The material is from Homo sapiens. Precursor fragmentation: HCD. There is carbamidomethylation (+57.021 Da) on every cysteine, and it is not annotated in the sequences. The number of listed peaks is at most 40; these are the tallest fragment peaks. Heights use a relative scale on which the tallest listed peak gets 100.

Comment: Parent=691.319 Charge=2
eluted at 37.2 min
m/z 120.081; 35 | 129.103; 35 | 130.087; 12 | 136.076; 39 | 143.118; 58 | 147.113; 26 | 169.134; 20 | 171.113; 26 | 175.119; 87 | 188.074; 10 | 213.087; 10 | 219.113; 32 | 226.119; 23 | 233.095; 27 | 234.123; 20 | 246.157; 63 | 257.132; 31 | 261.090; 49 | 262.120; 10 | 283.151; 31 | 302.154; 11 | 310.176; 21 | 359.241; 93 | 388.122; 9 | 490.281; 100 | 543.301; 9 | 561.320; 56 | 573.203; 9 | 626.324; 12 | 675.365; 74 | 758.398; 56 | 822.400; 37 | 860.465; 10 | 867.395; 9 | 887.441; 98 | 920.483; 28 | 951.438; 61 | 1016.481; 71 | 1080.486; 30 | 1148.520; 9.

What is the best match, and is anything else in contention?
GLMEEM[+15.9949]NAMLAR
Chance of being right: 0.99
Other candidates: n/a

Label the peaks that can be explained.
143.118,a2
171.113,b2
175.119,y1
233.095,int ME-CO
246.157,y2
261.090,int ME
302.154,b3
359.241,y3
490.281,y4
561.320,y5
675.365,y6
758.398,y7-CH4SO
822.400,y7
887.441,y8-CH4SO
951.438,y8
1016.481,y9-CH4SO
1080.486,y9

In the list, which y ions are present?
y1, y2, y3, y4, y5, y6, y7, y8 and y9.